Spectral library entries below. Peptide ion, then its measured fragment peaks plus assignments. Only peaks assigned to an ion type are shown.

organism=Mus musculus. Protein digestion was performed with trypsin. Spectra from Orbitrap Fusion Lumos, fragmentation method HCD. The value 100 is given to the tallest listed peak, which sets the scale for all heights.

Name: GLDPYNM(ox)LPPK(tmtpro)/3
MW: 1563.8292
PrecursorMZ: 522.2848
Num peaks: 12
136.076 15 imm Y
143.118 52 a(2)
171.113 24 b(2)
274.689 12 y(2)^2
286.140 10 b(3)
305.215 45 intact tag
323.216 41 y(3)^2
375.167 28 internal PYN
451.320 90 y(1)
548.374 100 y(2)
645.426 68 y(3)
807.336 9 b(7)
How sure: fairly high, 85%
Other contenders: GLDP(ox)YNMLPPK(tmtpro) (very low, 10%)

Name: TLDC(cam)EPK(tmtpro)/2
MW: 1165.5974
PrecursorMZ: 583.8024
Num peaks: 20
102.055 2 imm E
187.144 33 a(2)
215.139 13 b(2)
229.118 2 internal LD
248.070 3 internal DC(cam)-28
262.086 3 internal C(cam)E-28
276.065 11 internal DC(cam)
290.080 4 internal C(cam)E
305.214 4 intact tag
312.156 3 b(3)-18
330.166 10 b(3)
405.107 3 internal DC(cam)E
451.320 18 y(1)
490.198 2 b(4)
548.373 100 y(2)
601.230 1 b(5)-18
659.406 9 y(3)-18
677.415 5 y(3)
837.444 5 y(4)
952.474 8 y(5)
How sure: fairly high, 90%

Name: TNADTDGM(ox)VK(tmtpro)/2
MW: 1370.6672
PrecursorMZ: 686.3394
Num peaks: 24
198.087 6 b(2)-18
199.072 9 b(2)-17
216.098 60 b(2)
269.125 5 b(3)-18
270.108 7 b(3)-17
287.135 17 b(3)
301.114 4 internal NAD
305.215 17 intact tag
384.151 5 b(4)-18
385.135 11 b(4)-17
402.162 11 b(4)
451.320 100 y(1)
550.389 71 y(2)
633.427 13 y(3)-64
690.447 40 y(4)-64
697.425 8 y(3)
754.446 27 y(4)
805.475 25 y(5)-64
869.472 19 y(5)
906.521 18 y(6)-64
970.521 12 y(6)
1021.549 13 y(7)-64
1085.550 7 y(7)
1092.582 5 y(8)-64
How sure: high, 99%